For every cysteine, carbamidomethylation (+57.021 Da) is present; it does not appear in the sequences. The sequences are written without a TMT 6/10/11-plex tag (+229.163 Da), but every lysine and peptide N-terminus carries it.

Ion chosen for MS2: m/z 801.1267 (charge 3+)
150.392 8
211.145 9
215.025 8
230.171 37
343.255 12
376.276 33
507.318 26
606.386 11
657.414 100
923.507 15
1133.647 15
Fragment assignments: y1 at 376.28 | y2 at 507.32 | y3 at 606.39 | y6 at 923.51 | y8 at 1133.65 | b1 at 343.26 | b4 at 657.41 | int. IP at 211.15 | intact tag at 230.17
Candidate peptides:
1) IISNPVNSTIPITSEVMK, 90%
Bond coverage: 7 of 17 | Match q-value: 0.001 | From protein: Malate dehydrogenase (mdh2, Q7T334) | Position in protein: 138-155 | Taxon: Danio rerio | Residues the ladder does not order: I2-N4, P5-I10, P11-I12, T13-E15

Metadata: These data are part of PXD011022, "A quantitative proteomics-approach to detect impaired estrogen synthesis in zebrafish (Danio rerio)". The sample is from Danio rerio. Protein cleavage by trypsin. Acquisition was done on Q Exactive.